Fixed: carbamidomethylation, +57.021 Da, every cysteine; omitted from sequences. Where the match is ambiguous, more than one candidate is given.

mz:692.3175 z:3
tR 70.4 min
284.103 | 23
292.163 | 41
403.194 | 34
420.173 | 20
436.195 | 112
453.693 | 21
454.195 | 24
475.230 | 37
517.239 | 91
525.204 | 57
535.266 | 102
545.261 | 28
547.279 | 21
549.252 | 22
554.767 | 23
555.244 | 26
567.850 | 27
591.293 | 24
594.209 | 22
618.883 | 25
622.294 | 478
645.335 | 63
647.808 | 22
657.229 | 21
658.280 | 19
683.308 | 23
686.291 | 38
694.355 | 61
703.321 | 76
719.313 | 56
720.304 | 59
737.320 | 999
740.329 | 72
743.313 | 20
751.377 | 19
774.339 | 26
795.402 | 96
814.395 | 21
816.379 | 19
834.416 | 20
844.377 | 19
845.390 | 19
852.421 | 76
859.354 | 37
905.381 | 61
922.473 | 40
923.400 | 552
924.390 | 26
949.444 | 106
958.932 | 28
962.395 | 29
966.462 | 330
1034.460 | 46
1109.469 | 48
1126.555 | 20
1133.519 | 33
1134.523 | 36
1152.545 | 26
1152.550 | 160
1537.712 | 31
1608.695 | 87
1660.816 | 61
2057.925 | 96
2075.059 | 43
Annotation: 436.195 -> y3 +TCR, 535.266 -> y4 +V, 622.294 -> y5 +S, 737.320 -> y6 +D, 923.400 -> y7 +W, 1109.469 -> y8 +W, 555.244 -> y8^2+, 958.932 -> y15^2+, 547.279 -> b5, 694.355 -> b6 +F, 795.402 -> b7 +T, 852.421 -> b8 +G, 966.462 -> b9 +N, 1152.545 -> b10 +W, 719.313 -> y6-18, 720.304 -> y6-17, 905.381 -> y7-18, 453.693 -> y7-17^2+, 1608.695 -> y13-17, 834.416 -> b8-18, 949.444 -> b9-17, 1134.523 -> b10-18, 292.163 -> YK internal, 403.194 -> PFTG internal, 517.239 -> PFTGN internal, 703.321 -> PFTGNW internal, 454.195 -> y7-17^2+ isotope
Putative peptide: TGYKPFTGNWWDSVTCR (0.99)
PTMs: only the fixed ones
Molecular formula: C94H131N25O27S
Monoisotopic mass: 2073.9367 Da
Intensity explained: 73%
Bond coverage: 11 of 16
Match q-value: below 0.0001
Measured neutral mass: 2073.931 Da
Order not fixed by the main ion series: T1-G2, Y3-P5, T15-R17

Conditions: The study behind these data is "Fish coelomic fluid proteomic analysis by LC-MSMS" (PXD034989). Cleaved with trypsin. Analysis was carried out on timsTOF Pro.